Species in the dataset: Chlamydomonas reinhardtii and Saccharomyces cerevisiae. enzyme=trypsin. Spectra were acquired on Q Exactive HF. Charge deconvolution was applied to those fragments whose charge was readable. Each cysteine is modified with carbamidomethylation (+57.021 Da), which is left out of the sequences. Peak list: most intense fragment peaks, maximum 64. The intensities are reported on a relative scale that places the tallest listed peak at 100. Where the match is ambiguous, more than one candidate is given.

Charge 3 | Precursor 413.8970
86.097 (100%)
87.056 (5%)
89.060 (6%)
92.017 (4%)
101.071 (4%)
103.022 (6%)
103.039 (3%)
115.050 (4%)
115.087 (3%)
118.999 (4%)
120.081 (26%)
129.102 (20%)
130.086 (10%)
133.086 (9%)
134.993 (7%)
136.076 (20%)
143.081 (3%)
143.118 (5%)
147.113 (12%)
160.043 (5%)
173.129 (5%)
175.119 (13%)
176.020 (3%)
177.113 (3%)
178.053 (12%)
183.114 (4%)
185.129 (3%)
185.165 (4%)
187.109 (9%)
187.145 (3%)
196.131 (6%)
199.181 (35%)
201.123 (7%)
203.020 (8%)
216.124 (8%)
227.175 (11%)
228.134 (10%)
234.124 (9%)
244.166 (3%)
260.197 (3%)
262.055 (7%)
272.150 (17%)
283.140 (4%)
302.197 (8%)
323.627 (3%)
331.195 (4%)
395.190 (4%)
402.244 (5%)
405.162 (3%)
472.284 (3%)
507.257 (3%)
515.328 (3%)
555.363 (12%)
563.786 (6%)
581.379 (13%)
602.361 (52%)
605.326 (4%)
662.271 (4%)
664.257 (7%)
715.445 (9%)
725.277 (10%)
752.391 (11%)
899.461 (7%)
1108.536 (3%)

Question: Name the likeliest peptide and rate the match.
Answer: ILNFFDKNTK (prob. 0.99)

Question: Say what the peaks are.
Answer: immonium L/I (86.097), immonium N (87.056), immonium F (120.081), y1-H2O (129.102), y1-NH3 (130.086), y1 (147.113), a2 (199.181), b2 (227.175), y4-H2O (472.284), y8^2+ (507.257), y5 (605.326), y6 (752.391), y7 (899.461)